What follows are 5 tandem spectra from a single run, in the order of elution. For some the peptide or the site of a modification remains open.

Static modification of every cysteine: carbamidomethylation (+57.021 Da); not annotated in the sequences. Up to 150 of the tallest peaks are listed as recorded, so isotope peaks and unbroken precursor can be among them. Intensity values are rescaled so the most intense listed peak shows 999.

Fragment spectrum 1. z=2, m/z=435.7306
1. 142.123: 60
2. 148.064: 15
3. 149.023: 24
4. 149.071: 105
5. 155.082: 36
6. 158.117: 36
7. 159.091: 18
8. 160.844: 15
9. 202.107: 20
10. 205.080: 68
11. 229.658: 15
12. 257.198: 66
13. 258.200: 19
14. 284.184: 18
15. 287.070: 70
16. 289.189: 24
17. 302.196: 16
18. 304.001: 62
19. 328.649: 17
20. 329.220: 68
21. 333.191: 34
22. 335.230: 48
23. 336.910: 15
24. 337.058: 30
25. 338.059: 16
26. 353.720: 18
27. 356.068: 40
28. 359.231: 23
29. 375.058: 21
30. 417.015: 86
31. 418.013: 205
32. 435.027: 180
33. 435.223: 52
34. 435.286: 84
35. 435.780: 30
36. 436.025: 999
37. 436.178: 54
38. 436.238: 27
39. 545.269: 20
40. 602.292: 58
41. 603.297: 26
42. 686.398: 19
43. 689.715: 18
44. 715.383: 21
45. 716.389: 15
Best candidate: GPLGPDWK isolated at M+1 - 85%
Mods: none; Calculated mass: 868.4443 Da; Order not shown by the fragments: G1-P2, P5-D6, W7-K8
Labelled peaks: 333.191 is y2 | 545.269 is y4 | 602.292 is y5 | 715.383 is y6 | 155.082 is b2 | 159.091 is imm(W) | 603.297 is y5 M+1 | 716.389 is y6 M+1

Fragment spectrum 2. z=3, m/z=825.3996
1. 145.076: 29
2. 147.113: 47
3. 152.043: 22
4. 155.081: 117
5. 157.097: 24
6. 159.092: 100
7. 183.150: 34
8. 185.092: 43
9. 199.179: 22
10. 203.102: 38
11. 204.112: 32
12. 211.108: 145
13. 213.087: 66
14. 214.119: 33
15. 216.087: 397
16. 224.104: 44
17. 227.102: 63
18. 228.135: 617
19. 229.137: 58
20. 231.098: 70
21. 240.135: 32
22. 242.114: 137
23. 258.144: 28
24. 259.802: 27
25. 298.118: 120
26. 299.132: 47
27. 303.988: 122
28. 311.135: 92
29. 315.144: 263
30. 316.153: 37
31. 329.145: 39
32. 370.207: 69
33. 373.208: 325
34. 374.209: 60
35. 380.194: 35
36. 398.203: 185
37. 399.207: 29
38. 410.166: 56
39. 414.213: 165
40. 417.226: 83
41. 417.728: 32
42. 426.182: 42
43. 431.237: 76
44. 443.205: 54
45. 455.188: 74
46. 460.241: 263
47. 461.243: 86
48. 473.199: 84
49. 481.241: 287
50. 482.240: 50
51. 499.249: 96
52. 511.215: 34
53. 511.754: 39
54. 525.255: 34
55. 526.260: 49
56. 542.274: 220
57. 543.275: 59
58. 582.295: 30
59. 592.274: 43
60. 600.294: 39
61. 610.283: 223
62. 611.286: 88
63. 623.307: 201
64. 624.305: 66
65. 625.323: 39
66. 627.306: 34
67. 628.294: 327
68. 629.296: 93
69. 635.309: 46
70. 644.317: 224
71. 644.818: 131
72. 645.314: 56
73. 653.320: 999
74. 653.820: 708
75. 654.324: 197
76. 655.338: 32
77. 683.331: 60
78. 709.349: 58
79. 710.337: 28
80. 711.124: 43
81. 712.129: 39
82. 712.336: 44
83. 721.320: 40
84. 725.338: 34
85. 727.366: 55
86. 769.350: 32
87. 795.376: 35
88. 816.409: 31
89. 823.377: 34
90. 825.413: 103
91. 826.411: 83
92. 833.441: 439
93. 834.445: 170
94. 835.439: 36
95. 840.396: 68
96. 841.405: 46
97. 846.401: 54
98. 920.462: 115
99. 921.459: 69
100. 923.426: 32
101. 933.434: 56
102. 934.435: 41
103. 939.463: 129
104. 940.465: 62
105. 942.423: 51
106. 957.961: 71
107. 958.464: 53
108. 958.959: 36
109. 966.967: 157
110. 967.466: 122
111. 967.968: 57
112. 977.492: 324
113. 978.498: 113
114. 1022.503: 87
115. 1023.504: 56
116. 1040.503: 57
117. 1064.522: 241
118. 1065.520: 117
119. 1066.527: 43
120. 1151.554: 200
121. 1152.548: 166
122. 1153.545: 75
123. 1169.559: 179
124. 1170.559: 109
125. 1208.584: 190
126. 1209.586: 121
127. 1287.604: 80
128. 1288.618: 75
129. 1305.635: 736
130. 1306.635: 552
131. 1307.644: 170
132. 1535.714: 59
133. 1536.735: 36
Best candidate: not identified

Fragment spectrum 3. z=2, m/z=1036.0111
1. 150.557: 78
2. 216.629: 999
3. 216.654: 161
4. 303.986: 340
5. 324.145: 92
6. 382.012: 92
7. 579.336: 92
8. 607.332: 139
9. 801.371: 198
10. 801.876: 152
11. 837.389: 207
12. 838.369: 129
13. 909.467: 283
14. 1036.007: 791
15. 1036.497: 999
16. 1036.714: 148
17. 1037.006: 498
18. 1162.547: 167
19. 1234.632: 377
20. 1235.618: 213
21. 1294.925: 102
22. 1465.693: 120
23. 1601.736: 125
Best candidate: GLLWHDDPVEPITNSSYK - 60%
Labelled peaks: 909.467 is y8 | 1234.632 is y11 | 1601.736 is y14 | 801.371 is y14(2+) | 607.332 is b5 | 837.389 is b7 | 1162.547 is b10 | 579.336 is a5 | 1036.007 is precursor(2+) | 801.876 is y14(2+) M+1

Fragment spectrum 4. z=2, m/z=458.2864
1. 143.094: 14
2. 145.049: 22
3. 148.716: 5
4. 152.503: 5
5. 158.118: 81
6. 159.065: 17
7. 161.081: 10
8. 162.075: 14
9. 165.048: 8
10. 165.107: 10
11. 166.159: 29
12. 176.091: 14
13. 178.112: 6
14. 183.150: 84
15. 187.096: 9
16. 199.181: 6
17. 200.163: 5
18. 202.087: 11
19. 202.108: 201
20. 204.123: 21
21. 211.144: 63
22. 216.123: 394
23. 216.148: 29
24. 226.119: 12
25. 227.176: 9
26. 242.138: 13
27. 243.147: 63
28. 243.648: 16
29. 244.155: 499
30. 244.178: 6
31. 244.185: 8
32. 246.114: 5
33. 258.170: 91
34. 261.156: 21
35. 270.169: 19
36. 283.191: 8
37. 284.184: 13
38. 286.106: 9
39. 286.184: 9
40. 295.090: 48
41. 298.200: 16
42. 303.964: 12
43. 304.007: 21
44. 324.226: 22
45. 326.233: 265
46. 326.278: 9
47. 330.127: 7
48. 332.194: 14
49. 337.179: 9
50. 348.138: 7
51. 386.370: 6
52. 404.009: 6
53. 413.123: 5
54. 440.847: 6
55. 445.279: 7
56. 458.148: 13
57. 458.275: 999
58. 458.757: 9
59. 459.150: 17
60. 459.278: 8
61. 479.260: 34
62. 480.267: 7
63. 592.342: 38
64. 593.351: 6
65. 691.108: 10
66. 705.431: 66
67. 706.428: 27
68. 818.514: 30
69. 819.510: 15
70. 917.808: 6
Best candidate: PLLIFANK - 90%
Mods: none; Calculated mass: 914.5589 Da; Cleavage: one end was not made by the enzyme; Order not shown by the fragments: N7-K8
Labelled peaks: 261.156 is y2 | 332.194 is y3 | 479.260 is y4 | 592.342 is y5 | 705.431 is y6 | 818.514 is y7 | 211.144 is b2 | 324.226 is b3 | 243.147 is y2-H2O | 183.150 is a2 | 480.267 is y4 M+1

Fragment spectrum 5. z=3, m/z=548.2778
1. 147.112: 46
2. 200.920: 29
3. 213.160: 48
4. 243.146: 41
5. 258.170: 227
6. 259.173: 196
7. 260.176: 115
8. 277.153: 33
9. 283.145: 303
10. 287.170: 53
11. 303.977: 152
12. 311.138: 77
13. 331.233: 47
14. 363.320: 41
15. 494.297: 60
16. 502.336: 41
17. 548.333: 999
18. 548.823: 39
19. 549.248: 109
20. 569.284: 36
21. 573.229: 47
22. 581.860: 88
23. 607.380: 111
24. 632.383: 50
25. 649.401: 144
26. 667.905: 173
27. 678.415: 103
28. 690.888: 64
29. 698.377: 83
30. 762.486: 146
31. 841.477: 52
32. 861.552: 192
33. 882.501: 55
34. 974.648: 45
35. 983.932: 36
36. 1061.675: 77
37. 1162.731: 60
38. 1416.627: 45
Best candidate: WAAEDIDYAIYLAK isolated at M+1 - 99%
Mods: none; Calculated mass: 1640.8086 Da; Order not shown by the fragments: W1-D5, I6-D7, L12-A13
Labelled peaks: 147.112 is y1 | 331.233 is y3 | 494.297 is y4 | 607.380 is y5 | 678.415 is y6 | 841.477 is y7 | 573.229 is b5

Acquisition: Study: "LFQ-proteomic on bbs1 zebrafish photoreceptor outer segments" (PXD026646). Organism: Danio rerio. Sample conditions: material: photoreceptor outer segments (retina); genotype: wild type sibling; time: adult, 5 months; extract: sucrose gradient enriched outer segments. The protease used was trypsin. Acquired on Q Exactive HF with HCD.